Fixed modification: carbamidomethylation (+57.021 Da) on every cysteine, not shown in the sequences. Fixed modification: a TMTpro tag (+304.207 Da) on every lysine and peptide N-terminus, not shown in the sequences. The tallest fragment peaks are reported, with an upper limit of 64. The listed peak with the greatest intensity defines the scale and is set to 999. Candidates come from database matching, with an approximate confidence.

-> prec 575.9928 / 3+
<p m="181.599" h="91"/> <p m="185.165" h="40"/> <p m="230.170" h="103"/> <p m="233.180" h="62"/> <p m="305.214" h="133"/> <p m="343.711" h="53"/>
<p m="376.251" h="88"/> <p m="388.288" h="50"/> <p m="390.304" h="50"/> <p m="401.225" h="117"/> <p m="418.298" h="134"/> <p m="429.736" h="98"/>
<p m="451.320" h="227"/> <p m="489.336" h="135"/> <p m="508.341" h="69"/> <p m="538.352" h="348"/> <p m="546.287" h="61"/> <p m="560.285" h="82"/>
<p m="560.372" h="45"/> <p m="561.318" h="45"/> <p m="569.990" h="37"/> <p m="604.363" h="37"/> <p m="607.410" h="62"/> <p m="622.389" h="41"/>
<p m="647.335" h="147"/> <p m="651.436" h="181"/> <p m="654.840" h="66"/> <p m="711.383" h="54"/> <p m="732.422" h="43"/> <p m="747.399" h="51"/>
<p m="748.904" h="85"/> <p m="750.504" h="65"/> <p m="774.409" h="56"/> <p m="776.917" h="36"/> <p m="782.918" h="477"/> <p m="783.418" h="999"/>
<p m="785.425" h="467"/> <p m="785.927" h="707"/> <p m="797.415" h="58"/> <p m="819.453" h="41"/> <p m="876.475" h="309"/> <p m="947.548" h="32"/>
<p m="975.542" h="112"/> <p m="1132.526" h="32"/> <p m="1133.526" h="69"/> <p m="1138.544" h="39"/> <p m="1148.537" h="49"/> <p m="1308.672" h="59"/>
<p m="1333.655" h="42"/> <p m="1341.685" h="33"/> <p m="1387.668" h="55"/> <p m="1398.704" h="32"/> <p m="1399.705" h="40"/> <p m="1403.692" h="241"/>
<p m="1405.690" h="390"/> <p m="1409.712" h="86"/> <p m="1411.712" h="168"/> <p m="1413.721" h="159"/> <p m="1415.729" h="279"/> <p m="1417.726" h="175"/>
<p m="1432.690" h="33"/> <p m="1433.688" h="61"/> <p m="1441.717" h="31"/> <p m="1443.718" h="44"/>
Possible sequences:
1. IGFTGSTEVGK with a sodium ion in place of a proton (+21.982 Da); the site is not settled (prob. 0.40)
Observed mass: 1724.957 Da
Matched peaks: 305.214 [cleaved tag]; 390.304 [a1+]; 418.298 [b1+]; 451.320 [y1+]; 508.341 [y2+]; 569.990 [precursor-H2O+++]; 607.410 [y3+]; 622.389 [b3+]; 654.840 [y10++]; 1308.672 [y10+]

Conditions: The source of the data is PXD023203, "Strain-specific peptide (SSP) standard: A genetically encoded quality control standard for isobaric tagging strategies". Sample species: Mus musculus. Proteins were proteolysed with trypsin. How were the spectra acquired? On Orbitrap Eclipse, using HCD.